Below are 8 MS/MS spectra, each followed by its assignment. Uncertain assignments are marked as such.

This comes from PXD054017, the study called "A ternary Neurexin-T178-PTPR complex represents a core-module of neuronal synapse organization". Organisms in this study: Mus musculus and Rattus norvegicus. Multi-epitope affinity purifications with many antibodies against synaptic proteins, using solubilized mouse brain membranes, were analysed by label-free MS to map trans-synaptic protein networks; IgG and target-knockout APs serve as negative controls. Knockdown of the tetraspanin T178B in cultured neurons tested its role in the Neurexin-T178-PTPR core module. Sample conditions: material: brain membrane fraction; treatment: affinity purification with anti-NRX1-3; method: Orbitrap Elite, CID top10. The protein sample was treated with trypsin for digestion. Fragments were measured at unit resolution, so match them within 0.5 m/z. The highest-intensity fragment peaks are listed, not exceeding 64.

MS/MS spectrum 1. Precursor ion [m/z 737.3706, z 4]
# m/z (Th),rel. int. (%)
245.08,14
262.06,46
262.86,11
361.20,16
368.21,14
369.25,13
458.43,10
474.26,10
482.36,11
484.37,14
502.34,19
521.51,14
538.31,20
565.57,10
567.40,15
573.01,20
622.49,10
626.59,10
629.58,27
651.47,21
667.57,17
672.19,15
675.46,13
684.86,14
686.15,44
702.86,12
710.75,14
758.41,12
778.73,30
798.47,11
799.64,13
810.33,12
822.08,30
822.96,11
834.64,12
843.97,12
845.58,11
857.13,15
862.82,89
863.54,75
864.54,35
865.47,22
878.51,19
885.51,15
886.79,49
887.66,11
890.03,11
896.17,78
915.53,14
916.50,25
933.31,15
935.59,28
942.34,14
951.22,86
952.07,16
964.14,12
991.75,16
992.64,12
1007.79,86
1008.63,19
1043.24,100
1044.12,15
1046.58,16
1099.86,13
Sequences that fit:
1. FNVGTDDIAIEESNAIINDGKYH(+57.02)VVR (60%)
Neutral mass: 2945.453 Da
Identified fragments:
1043.24,y_18 2+
862.82,y_23 3+
951.22,y_16 2+
1007.79,y_17 2+
896.17,y_24 3+
886.79,y_15 2+
262.06,b_2
686.15,y_11 2+
778.73,y_13 2+
822.08,y_14 2+
629.58,y_10 2+
916.50,b_9-NH3
573.01,y_9 2+
502.34,b_5-NH3
1046.58,b_10
361.20,b_3
567.40,y_4
933.31,b_9
915.53,y_7
1099.86,y_19 2+
810.33,y_21 3+
845.58,b_16 2+

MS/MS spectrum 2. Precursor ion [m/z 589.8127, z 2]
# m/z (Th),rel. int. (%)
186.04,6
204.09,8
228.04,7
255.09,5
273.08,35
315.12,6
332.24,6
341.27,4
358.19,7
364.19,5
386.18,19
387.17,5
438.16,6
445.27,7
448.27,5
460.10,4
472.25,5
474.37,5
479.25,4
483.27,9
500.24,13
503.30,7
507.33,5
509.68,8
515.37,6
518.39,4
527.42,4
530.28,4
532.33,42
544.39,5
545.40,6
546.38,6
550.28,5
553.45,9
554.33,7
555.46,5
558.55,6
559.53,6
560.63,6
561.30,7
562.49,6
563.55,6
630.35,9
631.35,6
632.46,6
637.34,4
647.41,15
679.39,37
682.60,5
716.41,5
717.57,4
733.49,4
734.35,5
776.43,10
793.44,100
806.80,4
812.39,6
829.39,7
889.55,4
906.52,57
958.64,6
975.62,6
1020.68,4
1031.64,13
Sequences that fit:
1. (+57.02)-TNINFSLQGK (75%)
Neutral mass: 1177.611 Da
Identified fragments:
793.44,y_7
906.52,y_8
532.33,y_5
679.39,y_6
273.08,b_2
386.18,b_3
647.41,b_5
500.24,b_4
776.43,y_7-NH3
483.27,b_4-NH3
630.35,b_5-NH3
204.09,y_2
358.19,a_3
445.27,y_4
829.39,b_7-H2O
515.37,y_5-NH3
315.12,y_3-NH3
975.62,b_8
332.24,y_3
716.41,b_6-H2O
387.17,b_3 isotope
734.35,b_6
472.25,a_4
255.09,b_2-H2O
889.55,y_8-NH3

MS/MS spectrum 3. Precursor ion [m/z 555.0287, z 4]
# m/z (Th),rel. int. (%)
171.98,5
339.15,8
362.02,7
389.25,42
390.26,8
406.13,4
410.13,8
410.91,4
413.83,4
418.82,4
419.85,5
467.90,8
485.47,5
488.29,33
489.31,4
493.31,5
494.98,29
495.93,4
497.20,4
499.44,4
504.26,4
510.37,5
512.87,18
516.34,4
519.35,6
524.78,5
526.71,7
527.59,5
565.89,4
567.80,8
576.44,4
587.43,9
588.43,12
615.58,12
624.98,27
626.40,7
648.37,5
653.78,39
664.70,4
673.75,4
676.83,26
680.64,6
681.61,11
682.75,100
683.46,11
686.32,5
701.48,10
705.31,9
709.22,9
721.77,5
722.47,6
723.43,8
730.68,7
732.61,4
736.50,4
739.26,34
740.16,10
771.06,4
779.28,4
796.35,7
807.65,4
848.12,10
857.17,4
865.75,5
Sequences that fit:
1. GNSDRPLND(-18.01)NQWHNVVITR (25%)
2. GNSD(-18.01)RPLNDNQWHNVVITR (15%)
3. GNS(-18.01)DRPLNDNQWHNVVITR (10%)
The fragments leave the site open.
Neutral mass: 2216.086 Da
Identified fragments for the leading candidate:
682.75,y_11 2+ or y_17 3+
389.25,y_3
653.78,y_16 3+
739.26,y_12 2+
488.29,y_4
624.98,y_10-H2O 2+
512.87,y_8 2+
588.43,b_11-H2O 2+
615.58,y_15 3+
683.46,y_6-H2O
701.48,y_6
587.43,y_5
390.26,y_3 isotope
567.80,y_9-H2O 2+
171.98,b_2
489.31,y_4 isotope

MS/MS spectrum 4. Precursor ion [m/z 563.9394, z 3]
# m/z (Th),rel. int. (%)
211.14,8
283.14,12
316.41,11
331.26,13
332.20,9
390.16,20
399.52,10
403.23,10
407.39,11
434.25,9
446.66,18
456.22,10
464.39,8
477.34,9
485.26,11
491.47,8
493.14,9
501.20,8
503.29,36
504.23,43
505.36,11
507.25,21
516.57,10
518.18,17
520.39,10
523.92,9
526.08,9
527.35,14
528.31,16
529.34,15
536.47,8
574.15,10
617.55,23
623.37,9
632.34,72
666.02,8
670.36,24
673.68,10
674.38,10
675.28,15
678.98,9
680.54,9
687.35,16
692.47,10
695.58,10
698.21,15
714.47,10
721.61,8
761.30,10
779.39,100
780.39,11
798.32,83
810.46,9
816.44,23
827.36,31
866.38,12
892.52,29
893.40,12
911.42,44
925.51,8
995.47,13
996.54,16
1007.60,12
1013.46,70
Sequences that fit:
1. FTEEYQLFEE(+57.02)LGK (75%)
Neutral mass: 1688.796 Da
Identified fragments:
779.39,y_6
798.32,b_6
632.34,y_5
911.42,b_7
503.29,y_4
892.52,y_7
670.36,b_5
507.25,b_4
390.16,y_6 2+
446.66,y_7 2+
687.35,b_10 2+
893.40,y_7 isotope
485.26,y_4-H2O
780.39,y_6 isotope
456.22,b_7 2+
721.61,y_11 2+

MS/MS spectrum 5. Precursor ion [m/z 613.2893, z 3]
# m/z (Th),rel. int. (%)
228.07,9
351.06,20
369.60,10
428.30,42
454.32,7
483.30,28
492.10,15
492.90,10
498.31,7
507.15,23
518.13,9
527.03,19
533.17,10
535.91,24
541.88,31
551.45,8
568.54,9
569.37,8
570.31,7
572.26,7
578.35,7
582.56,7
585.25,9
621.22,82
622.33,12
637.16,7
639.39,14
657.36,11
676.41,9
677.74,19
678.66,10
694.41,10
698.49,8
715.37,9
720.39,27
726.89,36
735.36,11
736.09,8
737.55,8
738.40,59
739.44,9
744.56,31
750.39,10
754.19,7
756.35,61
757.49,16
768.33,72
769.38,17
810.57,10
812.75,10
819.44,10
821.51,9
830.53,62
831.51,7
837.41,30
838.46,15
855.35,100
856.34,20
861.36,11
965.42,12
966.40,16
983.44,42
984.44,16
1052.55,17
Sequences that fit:
1. VTQGTT(-18.01)SVVQSFNRGDC(+57.02) (45%)
2. VTQGTTS(-18.01)VVQSFNRGDC(+57.02) (25%)
3. VTQGT(-18.01)TSVVQSFNRGDC(+57.02) (15%)
The fragments leave the site open.
Neutral mass: 1836.846 Da
Identified fragments for the leading candidate:
855.35,y_7
621.22,y_5
768.33,y_6
830.53,b_16 2+
756.35,b_8
983.44,b_10 or y_8
428.30,b_9 2+ or y_7 2+
726.89,y_13 2+
744.56,b_14 2+
541.88,y_9 2+
483.30,b_10-H2O 2+ or y_8-H2O 2+
535.91,b_11 2+
507.15,y_4
856.34,y_7 isotope
351.06,y_3
1052.55,b_11-H2O
769.38,y_6 isotope
757.49,b_8 isotope
492.10,y_8 2+ or b_10 2+
622.33,y_5 isotope
657.36,b_7 or b_13-H2O 2+
735.36,b_14-H2O 2+
819.44,y_15 2+
676.41,y_12 2+
821.51,b_16-H2O 2+

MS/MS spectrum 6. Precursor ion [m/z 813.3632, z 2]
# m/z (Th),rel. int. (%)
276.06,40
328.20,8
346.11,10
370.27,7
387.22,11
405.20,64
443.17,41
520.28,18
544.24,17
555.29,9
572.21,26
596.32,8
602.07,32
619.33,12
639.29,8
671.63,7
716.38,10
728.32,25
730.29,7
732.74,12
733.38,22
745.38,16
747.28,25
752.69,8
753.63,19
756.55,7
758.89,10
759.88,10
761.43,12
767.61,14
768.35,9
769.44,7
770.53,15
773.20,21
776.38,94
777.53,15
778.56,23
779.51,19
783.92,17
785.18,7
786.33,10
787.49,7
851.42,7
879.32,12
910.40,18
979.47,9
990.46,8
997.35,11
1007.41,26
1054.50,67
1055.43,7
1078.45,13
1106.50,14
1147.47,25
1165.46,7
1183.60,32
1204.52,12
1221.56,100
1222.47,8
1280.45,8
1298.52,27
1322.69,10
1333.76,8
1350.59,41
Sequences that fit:
1. (+57.02)-NRDEGSYQVDETR (75%)
Neutral mass: 1624.712 Da
Identified fragments:
1221.56,b_10
1054.50,y_9
405.20,y_3
1350.59,b_11
443.17,b_3
276.06,y_2
1183.60,y_10
1298.52,y_11
1007.41,b_8
572.21,b_4
747.28,y_6
520.28,y_4
910.40,y_7
544.24,a_4
1106.50,b_9
1078.45,a_9
1204.52,b_10-NH3
879.32,b_7
619.33,y_5
997.35,y_8
387.22,y_3-H2O
716.38,b_6
979.47,y_8-H2O
555.29,b_4-NH3
328.20,b_2
1222.47,b_10 isotope
990.46,b_8-NH3
1165.46,y_10-H2O
730.29,y_6-NH3
1055.43,y_9 isotope
851.42,a_7

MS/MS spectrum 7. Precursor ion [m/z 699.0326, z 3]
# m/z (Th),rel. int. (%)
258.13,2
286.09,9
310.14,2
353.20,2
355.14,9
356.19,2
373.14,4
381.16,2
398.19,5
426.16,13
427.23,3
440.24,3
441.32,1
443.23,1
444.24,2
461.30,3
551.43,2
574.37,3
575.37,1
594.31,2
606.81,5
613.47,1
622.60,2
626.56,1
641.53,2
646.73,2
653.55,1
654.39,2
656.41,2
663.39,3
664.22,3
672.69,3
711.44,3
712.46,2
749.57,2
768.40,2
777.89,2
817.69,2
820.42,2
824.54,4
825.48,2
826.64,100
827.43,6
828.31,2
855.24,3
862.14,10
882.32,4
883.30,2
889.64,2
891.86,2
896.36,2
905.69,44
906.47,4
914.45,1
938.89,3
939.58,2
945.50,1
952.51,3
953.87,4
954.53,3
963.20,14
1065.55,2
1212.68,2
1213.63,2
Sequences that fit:
1. (+57.02)-IDSAPGLGDFLQLHIEQGK (80%)
2. ID(+57.02)SAPGLGDFLQLHIEQGK (5%)
The fragments leave the site open.
Neutral mass: 2094.076 Da
Identified fragments for the leading candidate:
826.64,y_15 2+
905.69,y_17 2+
963.20,y_18 2+
426.16,b_4-H2O
862.14,y_16 2+
355.14,b_3-H2O
286.09,b_2
606.81,y_10 2+
824.54,y_7
373.14,b_3
574.37,y_5
427.23,b_4-H2O isotope
461.30,y_4
952.51,y_8
1212.68,y_10
777.89,y_14 2+
768.40,b_8
1213.63,y_10 isotope
356.19,b_3-H2O isotope
825.48,y_7 isotope
575.37,y_5 isotope

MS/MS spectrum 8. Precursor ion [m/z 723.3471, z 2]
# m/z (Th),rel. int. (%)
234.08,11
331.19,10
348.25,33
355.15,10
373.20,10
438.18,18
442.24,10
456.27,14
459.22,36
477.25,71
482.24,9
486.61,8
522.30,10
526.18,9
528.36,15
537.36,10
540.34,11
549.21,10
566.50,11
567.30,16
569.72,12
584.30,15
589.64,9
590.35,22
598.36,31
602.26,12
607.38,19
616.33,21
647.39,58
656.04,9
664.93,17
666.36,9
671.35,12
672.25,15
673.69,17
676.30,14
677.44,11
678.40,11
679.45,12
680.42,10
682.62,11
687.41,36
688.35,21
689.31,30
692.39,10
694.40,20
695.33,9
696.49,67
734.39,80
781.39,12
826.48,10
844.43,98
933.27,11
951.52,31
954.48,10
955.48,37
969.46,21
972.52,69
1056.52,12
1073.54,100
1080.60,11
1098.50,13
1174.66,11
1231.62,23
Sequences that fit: not identified
Neutral mass: 1444.680 Da